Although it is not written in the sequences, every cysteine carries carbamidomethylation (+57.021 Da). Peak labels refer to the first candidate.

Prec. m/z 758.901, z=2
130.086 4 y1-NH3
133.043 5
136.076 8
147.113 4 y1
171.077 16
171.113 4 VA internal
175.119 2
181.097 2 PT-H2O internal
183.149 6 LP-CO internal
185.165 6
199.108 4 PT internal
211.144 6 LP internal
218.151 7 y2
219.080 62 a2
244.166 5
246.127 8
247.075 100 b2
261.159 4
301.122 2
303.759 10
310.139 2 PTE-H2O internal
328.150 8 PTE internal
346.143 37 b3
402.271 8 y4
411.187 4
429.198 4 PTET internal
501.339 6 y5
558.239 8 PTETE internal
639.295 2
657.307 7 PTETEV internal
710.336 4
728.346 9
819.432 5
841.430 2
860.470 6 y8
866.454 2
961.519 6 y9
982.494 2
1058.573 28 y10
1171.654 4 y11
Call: DMVLPTETEVALAK
Assignment confidence: 99%
Chemical formula: C66H113N15O23S; Monoisotopic mass: 1515.7854 Da; Matched intensity: 76%; Source protein: Microtubule-associated protein (MAP4, A0A3Q2LJQ0); Residues: 331-344; Species: Equus caballus; Residues the ladder does not order: D1-M2, E7-E9, A11-L12

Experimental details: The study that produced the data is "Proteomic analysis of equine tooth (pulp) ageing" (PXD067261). The sample was taken from Equus caballus. Conditions of this sample: material: dental pulp of cheek tooth; extract: guanidine hydrochloride extract. Cleaved with trypsin. MS/MS acquired on Q Exactive HF.